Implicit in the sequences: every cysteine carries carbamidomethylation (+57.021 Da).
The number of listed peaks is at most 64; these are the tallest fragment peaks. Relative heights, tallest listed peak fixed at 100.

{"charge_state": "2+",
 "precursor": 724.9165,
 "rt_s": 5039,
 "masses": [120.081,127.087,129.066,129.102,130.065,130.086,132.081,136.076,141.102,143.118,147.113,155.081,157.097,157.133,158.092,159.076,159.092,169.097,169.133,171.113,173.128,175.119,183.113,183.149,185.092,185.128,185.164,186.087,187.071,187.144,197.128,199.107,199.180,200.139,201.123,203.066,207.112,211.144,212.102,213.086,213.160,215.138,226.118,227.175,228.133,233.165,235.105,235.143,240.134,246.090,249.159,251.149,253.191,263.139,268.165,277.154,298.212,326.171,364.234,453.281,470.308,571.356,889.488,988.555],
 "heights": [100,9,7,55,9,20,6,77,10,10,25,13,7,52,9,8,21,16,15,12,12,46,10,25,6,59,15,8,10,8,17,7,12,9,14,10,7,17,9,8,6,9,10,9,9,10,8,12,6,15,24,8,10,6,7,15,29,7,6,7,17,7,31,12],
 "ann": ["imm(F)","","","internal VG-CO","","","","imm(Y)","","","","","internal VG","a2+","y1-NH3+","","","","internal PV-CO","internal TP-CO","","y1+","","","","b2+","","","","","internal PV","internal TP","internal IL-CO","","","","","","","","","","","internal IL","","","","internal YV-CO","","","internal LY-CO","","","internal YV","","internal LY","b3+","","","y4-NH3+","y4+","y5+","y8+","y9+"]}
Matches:
- AILYVGNFTPVVR - 99%
PTMs: none; Chemical formula: C69H109N17O17; Monoisotopic mass: 1447.8187 Da; Bonds covered: 7 of 12; Precursor neutral mass: 1447.818 Da; Order not shown by the fragments: A1-I2, G6-F8, P10-V12

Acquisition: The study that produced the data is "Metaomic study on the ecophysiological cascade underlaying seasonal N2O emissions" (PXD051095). Long-term metaproteomics, resolved with metagenomes, was combined with ex situ kinetic tests to study the ecophysiology of a nitrous oxide (N2O)-emitting wastewater treatment plant community across seasons. The aim was to find the environmental and operational triggers of nitrification imbalance that lead to N2O emissions. Runs are activated sludge biomass samples collected over time. Recorded for this sample: organism: wastewater treatment plant microbial community; extract: total protein, tryptic peptides. Proteins were cut into peptides with trypsin. Mass spectrometer: Q Exactive Plus. Fragmentation method: HCD.